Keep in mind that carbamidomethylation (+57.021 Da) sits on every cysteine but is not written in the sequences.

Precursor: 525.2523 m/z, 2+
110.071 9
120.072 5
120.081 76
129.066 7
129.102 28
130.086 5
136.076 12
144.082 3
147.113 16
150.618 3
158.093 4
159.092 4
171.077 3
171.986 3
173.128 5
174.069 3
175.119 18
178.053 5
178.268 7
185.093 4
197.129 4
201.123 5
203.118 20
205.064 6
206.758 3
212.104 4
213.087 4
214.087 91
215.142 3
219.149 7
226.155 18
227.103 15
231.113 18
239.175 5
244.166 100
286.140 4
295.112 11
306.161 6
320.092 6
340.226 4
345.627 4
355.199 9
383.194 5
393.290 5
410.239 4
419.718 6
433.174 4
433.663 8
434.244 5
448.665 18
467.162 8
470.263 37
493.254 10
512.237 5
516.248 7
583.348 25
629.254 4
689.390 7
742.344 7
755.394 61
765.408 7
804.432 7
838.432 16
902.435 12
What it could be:
1. FM(ox)GDLPEPK, probability 99%
Modifications: oxidation on M2; Chemical formula: C47H72N10O15S; Theoretical neutral mass: 1048.4899 Da; Precursor mass error: +0.1 ppm; Intensity explained: 61%; Bonds covered: 6 of 8; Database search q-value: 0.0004; Residues whose order the peaks leave open: G3-D4, P6-E7
Fragment annotation: 244.17 -> y2, 120.08 -> immonium F, 755.39 -> y7, 470.26 -> y4, 129.10 -> y1-H2O, 583.35 -> y5, 226.16 -> y2-H2O, 231.11 -> b2-CH4SO, 147.11 -> y1, 838.43 -> y8-CH4SO, 227.10 -> PE internal, 902.44 -> y8, 295.11 -> b2, 493.25 -> parent-CH4SO^2+, 355.20 -> y3-H2O, 467.16 -> b4, 742.34 -> b7-CH4SO, 516.25 -> parent-H2O^2+, 320.09 -> M(ox)GD internal, 205.06 -> M(ox)G internal, 130.09 -> y1-NH3, 383.19 -> GDLP internal, 433.17 -> M(ox)GDL internal, 286.14 -> GDL internal

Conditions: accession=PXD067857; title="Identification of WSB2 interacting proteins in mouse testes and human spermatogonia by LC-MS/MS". The study's record names Homo sapiens and Mus musculus. Sample details: material: testis lysate; treatment: anti-WSB2 pull-down. The peptides come from proteins digested with trypsin. The data come from Orbitrap Fusion Lumos. The software merged each recognised isotope cluster into one peak at charge 1.